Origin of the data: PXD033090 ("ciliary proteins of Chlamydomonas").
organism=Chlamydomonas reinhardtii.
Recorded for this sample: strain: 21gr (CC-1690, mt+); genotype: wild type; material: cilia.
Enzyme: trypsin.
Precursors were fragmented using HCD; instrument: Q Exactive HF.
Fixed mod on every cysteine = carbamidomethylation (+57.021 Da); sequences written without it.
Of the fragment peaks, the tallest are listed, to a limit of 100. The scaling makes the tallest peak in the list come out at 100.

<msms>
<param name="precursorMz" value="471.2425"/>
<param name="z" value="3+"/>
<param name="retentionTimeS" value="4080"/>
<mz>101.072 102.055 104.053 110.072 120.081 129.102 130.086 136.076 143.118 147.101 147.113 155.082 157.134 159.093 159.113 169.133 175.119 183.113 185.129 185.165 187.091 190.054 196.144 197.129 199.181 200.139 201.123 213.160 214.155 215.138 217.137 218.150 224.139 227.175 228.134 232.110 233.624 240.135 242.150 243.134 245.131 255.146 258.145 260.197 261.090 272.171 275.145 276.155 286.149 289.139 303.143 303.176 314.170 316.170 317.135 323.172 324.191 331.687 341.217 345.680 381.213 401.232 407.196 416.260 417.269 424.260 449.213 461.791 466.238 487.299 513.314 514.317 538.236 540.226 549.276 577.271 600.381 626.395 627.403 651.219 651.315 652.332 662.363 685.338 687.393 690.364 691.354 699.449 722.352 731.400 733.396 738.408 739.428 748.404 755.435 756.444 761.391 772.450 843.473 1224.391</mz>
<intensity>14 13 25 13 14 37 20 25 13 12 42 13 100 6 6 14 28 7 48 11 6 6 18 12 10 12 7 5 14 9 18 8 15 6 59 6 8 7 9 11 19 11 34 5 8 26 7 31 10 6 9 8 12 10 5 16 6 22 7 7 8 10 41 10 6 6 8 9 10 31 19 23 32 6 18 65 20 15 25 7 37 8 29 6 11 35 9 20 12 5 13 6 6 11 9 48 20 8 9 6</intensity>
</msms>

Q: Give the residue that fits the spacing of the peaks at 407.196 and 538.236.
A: The spacing comes out at 131.040. That corresponds to methionine (M), residue mass 131.040.

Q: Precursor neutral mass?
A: Neutral mass: 1410.706 Da; formula: (m/z − 1.00728) × 3.

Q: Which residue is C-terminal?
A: The residue is lysine (K).

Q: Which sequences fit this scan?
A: YREQLALMMEK
Confidence: almost certain

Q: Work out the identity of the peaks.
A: 147.113 y1 | 276.155 y2 | 407.196 y3 | 538.236 y4 | 651.315 y5 | 722.352 y6 | 449.213 b3 | 577.271 b4 | 289.139 b4++ | 690.364 b5 | 345.680 b5++ | 761.391 b6 | 129.102 y1-H2O | 130.086 y1-NH3 | 258.145 y2-H2O | 303.143 b2-NH3 | 549.276 a4 | 662.363 a5 | 733.396 a6 | 316.170 internal ALM | 101.072 Q immonium | 102.055 E immonium | 104.053 M immonium | 136.076 Y immonium

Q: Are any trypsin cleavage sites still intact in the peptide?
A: 1 found, after R2.

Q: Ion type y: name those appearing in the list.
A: y1, y2, y3, y4, y5 and y6.

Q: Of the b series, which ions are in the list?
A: b3, b4, b5 and b6.

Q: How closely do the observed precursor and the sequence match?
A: We calculate m/z 471.2406, so the error is +4.1 ppm.